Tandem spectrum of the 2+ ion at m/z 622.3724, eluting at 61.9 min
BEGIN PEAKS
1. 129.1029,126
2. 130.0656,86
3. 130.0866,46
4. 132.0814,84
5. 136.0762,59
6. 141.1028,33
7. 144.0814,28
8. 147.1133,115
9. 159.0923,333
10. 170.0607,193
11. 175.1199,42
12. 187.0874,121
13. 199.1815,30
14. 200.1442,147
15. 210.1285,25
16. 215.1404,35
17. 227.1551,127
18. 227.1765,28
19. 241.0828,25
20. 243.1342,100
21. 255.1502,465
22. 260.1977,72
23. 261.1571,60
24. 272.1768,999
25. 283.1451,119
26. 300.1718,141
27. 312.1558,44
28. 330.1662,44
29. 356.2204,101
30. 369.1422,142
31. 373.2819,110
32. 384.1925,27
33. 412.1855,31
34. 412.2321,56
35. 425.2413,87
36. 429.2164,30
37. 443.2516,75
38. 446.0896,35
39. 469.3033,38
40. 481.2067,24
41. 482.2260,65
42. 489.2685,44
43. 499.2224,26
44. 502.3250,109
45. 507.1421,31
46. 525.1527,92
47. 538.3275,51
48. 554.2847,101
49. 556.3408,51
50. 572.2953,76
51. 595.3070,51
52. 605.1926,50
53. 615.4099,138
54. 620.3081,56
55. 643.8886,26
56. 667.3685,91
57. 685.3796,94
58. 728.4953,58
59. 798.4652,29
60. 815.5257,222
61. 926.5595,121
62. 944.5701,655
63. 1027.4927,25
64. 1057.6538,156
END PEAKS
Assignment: WIESILELIK (prob. 99%)
Modifications: none
Elemental formula: C60H98N12O16
Monoisotopic mass: 1242.7224 Da
Matched intensity: 57%
Backbone bonds with an ion: 9 of 9
Protein's organism: Homo sapiens
Observed mass: 1242.730 Da
Residues the ladder does not order: none
Marked peaks:
mz,ion
129.1029,y1-H2O
130.0866,y1-NH3
147.1133,y1
159.0923,imm W
199.1815,int(IL-CO)
215.1404,int(IE-CO)
227.1765,int(IL)
243.1342,int(IE)
260.1977,y2
272.1768,a2
300.1718,b2
312.1558,int(IES-H2O)
330.1662,int(IES)
356.2204,int(ILE)
373.2819,y3
429.2164,b3
443.2516,int(IESI)
469.3033,int(ILEL)
502.3250,y4
615.4099,y5
728.4953,y6
815.5257,y7
926.5595,y8-H2O
944.5701,y8
1057.6538,y9

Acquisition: Taxon: Homo sapiens. Note that fragmentation was by HCD.